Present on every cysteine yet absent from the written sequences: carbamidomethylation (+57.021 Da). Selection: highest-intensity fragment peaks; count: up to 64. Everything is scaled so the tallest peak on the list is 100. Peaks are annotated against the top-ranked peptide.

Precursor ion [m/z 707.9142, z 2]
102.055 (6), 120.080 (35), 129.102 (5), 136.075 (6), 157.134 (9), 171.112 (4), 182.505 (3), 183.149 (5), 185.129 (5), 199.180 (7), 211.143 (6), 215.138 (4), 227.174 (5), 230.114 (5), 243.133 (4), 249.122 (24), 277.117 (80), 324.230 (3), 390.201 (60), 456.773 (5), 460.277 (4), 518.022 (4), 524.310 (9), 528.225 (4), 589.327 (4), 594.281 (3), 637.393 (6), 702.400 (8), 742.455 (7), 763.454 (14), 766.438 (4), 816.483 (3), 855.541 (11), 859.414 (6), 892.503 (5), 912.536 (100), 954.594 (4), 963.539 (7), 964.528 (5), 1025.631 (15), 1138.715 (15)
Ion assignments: 912.536: y8+; 277.117: b2+; 390.201: b3+; 120.080: immonium F; 249.122: a2+; 1138.715: y10+; 1025.631: y9+; 157.134: AI-CO internal; 524.310: PLLEA internal; 702.400: y6+; 199.180: LL-CO internal; 637.393: PLLEAI internal; 102.055: immonium E; 211.143: LP internal; 183.149: LP-CO internal; 185.129: AI internal; 227.174: LL internal; 129.102: y1-H2O+; 456.773: y8++; 243.133: EL internal; 215.138: EL-CO internal; 460.277: y4+; 589.327: y5+; 324.230: LLP internal
Peptide: FELLPLLEAIEK
Confidence: firm, 99%
Modified residues: none; Molecular formula: C68H111N13O19; Monoisotopic mass: 1413.8119 Da; Precursor mass error: +1.4 ppm; Matched intensity: 82%; Cleavages seen: 6 of 11; Measured neutral mass: 1413.814 Da

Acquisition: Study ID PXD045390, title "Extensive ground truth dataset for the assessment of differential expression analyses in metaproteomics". Enzyme used for proteolysis: trypsin. The peptide ions were fragmented by HCD; the mass spectrometer was Orbitrap Exploris 480.